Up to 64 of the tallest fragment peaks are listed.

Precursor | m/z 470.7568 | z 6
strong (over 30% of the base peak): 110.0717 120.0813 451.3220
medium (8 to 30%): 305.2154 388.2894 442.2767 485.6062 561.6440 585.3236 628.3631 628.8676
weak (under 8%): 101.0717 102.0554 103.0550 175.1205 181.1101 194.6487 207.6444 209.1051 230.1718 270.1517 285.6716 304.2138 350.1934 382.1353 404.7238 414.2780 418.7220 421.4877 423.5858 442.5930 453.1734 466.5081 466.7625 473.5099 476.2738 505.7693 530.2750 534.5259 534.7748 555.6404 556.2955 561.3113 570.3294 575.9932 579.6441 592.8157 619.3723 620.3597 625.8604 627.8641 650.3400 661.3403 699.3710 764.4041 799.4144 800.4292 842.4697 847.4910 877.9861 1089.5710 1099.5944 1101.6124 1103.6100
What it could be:
#1 [TMTpro]-HQEHK[TMTpro]GEIDAHEDSFK[TMTpro] - 99%
Modifications: a TMTpro tag on the N-terminus, a TMTpro tag on K5 and a TMTpro tag on K16 | Chemical formula: C105[13C]21H194N28[15N]6O38 | Monoisotopic mass: 2818.4820 Da | Precursor mass error: +5.4 ppm | Matched intensity: 67% | Backbone bonds with an ion: 10 of 15 | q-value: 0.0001 | Protein match: Spectrin alpha chain, non-erythrocytic 1 (Sptan1, P16546) | Organism: Mus musculus | Observed mass: 2818.497 Da | Residues whose order the peaks leave open: I8-D9, H11-F15
Annotation:
451.3220	y(1)+ +K[TMTpro]
442.2767	b(1)+ +[TMTpro]-H
570.3294	b(2)+ +Q
285.6716	b(2)++
699.3710	b(3)+ +E
350.1934	b(3)++
418.7220	b(4)++ +H
423.5858	b(5)+++ +K[TMTpro]
442.5930	b(6)+++ +G
485.6062	b(7)+++ +E
561.6440	b(9)+++ +ID
585.3236	b(10)+++ +A
414.2780	a(1)+
181.1101	int. AH-CO
209.1051	int. AH
382.1353	int. HED
453.1734	int. DAHE
619.3723	int. K[TMTpro]GE
101.0717	imm. Q
102.0554	imm. E
110.0717	imm. H
120.0813	imm. F
305.2154	intact tag

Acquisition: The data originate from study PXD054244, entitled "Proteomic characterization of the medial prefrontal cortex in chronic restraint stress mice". Material from Mus musculus was analysed. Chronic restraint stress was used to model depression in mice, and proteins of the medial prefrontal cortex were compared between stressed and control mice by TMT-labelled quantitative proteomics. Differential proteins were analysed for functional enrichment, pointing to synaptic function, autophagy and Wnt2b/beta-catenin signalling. Recorded for this sample: material: medial prefrontal cortex. Protease used: trypsin. For these measurements the instrument was Orbitrap Fusion Lumos.